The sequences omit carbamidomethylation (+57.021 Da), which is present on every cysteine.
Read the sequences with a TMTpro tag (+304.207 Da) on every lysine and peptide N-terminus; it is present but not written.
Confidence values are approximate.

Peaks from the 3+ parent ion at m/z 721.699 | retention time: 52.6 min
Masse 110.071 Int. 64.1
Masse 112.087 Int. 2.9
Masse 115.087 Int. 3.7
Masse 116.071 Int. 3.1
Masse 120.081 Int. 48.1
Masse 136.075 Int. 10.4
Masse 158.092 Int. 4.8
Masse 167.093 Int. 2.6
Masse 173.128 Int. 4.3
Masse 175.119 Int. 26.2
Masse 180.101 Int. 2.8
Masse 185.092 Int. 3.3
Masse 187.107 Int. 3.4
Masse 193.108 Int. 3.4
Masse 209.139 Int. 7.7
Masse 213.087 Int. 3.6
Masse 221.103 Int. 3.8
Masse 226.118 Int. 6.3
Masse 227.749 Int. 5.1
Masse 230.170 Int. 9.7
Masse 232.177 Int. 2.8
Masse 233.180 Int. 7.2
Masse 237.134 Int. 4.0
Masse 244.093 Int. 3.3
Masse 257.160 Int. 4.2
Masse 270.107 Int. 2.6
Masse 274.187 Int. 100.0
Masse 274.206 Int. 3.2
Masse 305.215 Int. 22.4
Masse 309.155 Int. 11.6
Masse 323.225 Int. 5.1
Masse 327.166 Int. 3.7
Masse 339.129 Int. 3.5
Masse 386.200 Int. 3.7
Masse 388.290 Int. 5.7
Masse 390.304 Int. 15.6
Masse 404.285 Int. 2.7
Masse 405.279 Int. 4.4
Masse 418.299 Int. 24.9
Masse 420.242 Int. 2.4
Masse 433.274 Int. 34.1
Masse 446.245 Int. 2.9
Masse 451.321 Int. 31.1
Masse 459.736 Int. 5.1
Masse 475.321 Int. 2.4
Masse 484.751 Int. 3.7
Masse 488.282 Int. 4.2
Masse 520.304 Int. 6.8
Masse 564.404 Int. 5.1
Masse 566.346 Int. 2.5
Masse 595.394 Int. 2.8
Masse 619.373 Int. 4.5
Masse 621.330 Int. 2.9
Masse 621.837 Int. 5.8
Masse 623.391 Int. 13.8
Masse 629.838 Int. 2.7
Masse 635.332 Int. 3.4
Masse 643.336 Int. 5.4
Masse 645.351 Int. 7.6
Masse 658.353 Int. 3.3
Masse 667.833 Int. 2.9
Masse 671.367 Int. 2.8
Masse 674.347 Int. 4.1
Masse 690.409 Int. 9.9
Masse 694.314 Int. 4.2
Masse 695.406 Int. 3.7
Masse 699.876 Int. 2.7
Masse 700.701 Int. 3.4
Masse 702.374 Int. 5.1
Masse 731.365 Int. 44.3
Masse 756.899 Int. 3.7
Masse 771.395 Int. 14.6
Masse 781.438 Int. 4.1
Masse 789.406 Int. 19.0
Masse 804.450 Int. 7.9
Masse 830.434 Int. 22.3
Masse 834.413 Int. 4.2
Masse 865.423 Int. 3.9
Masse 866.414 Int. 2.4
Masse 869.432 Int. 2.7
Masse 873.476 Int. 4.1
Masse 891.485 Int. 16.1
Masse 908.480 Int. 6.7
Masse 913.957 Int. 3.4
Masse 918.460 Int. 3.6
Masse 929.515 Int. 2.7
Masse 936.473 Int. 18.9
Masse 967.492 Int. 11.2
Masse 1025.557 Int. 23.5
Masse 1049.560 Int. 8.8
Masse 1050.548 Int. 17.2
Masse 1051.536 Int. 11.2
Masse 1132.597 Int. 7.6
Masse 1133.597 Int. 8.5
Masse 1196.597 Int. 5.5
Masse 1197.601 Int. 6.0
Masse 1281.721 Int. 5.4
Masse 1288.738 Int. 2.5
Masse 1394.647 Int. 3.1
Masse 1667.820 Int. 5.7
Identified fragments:
m/z 274.187: y2
m/z 110.071: H immonium
m/z 120.081: F immonium
m/z 731.365: y7
m/z 433.274: b1
m/z 175.119: y1
m/z 305.215: tag ion
m/z 830.434: y8
m/z 789.406: b5
m/z 936.473: b6
m/z 771.395: b5-H2O
m/z 967.492: y9
m/z 1049.560: b7
m/z 1133.597: b8-CH4SO 13C
m/z 209.139: int. HV-CO
m/z 645.351: b3
m/z 1132.597: b8-CH4SO
m/z 908.480: a6
m/z 1197.601: b8 13C
m/z 1196.597: b8
m/z 702.374: b4
m/z 158.092: y1-NH3
m/z 405.279: a1
m/z 257.160: y2-NH3
m/z 488.282: y4
m/z 674.347: y6
m/z 237.134: int. HV
m/z 918.460: b6-H2O
m/z 213.087: int. PD
m/z 185.092: int. PD-CO
m/z 244.093: int. GGE
m/z 112.087: R-NH3 immonium
m/z 270.107: int. PDG
Plausible peptides:
1. QPDGSFLM(ox)HVGGEVDVR	99%
PTMs: oxidation on M8; Chemical formula: C87[13C]7H148N24[15N]2O30S; Calculated monoisotopic mass: 2162.0751 Da; Protein: Protein farnesyltransferase subunit beta (FNTB, P49356); Organism: Homo sapiens; Measured neutral mass: 2162.075 Da; Order not fixed by the main ion series: P2-D3, G12-E13, V14-D15

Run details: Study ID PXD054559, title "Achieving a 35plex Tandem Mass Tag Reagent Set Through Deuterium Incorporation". This sample is of Homo sapiens origin. Sample details: material: cells. Proteolysis: trypsin. The fragments were produced by HCD.